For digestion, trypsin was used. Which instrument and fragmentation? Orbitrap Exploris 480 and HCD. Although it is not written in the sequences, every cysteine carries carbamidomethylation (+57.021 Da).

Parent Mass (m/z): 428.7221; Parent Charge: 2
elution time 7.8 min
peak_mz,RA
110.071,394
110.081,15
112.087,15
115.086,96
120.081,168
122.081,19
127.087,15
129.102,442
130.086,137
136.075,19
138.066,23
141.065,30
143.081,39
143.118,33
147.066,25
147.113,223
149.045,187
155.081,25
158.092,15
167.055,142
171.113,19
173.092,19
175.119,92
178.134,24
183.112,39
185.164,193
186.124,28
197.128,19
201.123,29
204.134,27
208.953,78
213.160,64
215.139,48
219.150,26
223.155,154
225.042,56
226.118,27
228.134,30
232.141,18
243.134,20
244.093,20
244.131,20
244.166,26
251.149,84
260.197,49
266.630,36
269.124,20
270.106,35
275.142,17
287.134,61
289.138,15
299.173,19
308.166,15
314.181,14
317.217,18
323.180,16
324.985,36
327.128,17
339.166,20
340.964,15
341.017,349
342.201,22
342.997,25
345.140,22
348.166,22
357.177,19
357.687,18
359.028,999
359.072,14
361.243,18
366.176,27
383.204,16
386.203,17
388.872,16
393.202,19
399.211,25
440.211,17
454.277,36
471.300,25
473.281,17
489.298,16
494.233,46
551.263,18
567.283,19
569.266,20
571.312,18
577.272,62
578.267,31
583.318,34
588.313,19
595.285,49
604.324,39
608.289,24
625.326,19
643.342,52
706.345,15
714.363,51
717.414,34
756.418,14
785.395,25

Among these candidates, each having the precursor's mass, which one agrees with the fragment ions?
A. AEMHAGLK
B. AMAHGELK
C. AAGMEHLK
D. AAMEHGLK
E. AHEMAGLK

Option D.

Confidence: confident, 99%
Peak identities:
imm. H: 110.071
a2: 115.086
y1-H2O: 129.102
y1-NH3: 130.086
b2: 143.081
y1: 147.113
y2: 260.197
y3: 317.217
y6^2: 357.687
y7^2: 393.202
y4: 454.277
y5: 583.318
y6: 714.363
y7: 785.395
Another precursor seems to contribute: HIDQTLK, 2+, precursor 427.74. Ions: b2 251.149, y3 361.243, b3 366.176, b4 494.233, b5 595.285, y6 717.414